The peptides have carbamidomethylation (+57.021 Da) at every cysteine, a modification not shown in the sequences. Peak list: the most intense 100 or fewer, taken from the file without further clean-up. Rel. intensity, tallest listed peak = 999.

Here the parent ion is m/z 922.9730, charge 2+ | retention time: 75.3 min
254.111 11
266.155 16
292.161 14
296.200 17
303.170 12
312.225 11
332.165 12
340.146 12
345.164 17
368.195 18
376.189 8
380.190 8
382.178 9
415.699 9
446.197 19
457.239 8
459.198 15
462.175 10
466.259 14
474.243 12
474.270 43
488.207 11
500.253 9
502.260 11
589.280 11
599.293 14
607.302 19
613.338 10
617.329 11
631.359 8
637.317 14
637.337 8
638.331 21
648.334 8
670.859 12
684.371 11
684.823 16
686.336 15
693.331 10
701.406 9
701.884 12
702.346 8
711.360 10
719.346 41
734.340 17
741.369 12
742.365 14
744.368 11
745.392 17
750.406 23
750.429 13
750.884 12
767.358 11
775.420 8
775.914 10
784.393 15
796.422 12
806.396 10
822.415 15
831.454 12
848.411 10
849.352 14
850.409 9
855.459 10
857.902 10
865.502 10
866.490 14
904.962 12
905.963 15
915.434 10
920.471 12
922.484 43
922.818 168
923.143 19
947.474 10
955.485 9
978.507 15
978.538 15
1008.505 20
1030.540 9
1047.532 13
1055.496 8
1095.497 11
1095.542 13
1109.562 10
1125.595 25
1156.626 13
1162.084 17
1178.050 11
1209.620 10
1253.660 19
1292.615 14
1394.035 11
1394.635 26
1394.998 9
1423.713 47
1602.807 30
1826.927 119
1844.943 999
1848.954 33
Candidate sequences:
1) ELDFSKFDLIYAGAQK (good)
Formula: C86H129N19O26 | Matched intensity: 46% | Cleavages seen: 7 of 15 | Protein match: Phosphoserine aminotransferase (serC, A5FH28) | Observed mass: 1843.931 Da | Stretches of unproven order: E1-L2, D3-F4, S5-K6, D8-L9, A12-K16
Peak labels: 1844.94 p | 474.27 y5 | 1602.81 y14 | 1125.60 y10 | 750.41 y7 | 686.34 b11^2+ | 978.54 y9 | 1095.54 b9 | 340.15 b3-H2O | 670.86 y12^2+ | 741.37 b13-H2O^2+ | 850.41 b7-NH3 | 637.34 y6 | 457.24 y5-NH3 | 702.35 b6-H2O

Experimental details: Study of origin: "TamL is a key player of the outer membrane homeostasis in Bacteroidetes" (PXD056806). The sample under study is from Flavobacterium johnsoniae. The sample: medium: CYE medium. Proteins were subjected to digestion with trypsin. The measurements were made on timsTOF Pro.